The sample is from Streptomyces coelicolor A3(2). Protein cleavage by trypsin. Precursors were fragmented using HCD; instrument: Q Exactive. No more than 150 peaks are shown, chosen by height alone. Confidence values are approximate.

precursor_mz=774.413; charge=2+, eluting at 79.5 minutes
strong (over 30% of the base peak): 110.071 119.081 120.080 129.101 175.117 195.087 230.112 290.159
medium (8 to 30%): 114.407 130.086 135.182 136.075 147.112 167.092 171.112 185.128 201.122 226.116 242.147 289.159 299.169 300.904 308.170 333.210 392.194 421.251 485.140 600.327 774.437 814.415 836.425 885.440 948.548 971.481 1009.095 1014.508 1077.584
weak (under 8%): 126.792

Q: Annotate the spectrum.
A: 175.117 is y1 | 289.159 is y2 | 814.415 is y6 | 195.087 is b2 | 308.170 is b3 | 421.251 is b4 | 290.159 is b3-H2O | 167.092 is a2 | 110.071 is immonium H

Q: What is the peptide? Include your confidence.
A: {"HGLLLEAPLWENR": 0.99}
Probably co-isolated: TQIKEAVQAVFSVK (2+), giving 147.112 is y1 | 230.112 is b2 | 333.210 is y3 | 600.327 is b5 | 948.548 is y9 | 1077.584 is y10